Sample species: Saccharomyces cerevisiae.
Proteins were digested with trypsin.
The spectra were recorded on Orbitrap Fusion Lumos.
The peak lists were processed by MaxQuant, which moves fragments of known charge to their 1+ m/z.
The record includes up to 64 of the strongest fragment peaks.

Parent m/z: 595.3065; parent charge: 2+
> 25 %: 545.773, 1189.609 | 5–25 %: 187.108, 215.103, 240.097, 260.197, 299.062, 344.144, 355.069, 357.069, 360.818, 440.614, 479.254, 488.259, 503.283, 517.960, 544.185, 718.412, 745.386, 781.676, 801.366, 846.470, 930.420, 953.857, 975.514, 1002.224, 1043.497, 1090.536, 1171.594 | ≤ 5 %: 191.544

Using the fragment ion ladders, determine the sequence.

Precursor m/z 595.3065 at 2+ works out to 1188.598 Da neutral mass.

Start at 19.018 (water plus a proton) and follow the y series from the C-terminus:
y2 260.197: +241.179 = perhaps K + L/I (order unknown)
y4 503.283: +243.086 = perhaps D + Q, or E + N, or G + W (order unknown)
y6 718.412: +215.129 = perhaps K + S (order unknown)
y7 846.470: +128.058 = Q
y8 975.514: +129.044 = E
y9 1090.536: +115.022 = D
What remains between the final y ion and the whole peptide (MH+)? 99.07 = V

b fragments, read from the N-terminus, starting with one proton (1.007):
b2 215.103: +214.096 = perhaps D + V (order unknown)
b3 344.144: +129.041 = E
b? 801.366: +457.222 = a stretch of undetermined residues
b? 930.420: +129.054 = E
b? 1043.497: +113.077 = L/I
Remainder from the last b ion to MH+ minus water: 128.10 = K

Across the two ladders, b 801.366 to the complement of y 503.283: 114.04 = N

Reading, N- to C-terminus: VDEQ<215.129>NELK (unresolved stretches are given as masses). L stands for leucine or isoleucine, which have the same mass.

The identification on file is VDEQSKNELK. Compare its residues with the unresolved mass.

215.129: SK, 215.127 by calculation
Calculated mass 1188.599 Da; observed 1188.598 Da.

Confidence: very strong
Annotation:
y2: 260.197
y4: 503.283
y6: 718.412
y7: 846.470
y8: 975.514
y8^2: 488.259
y9: 1090.536
y9^2: 545.773
b2: 215.103
b3: 344.144
b7: 801.366
b8: 930.420
b9: 1043.497
y8-H2O^2: 479.254
a2: 187.108
precursor: 1189.609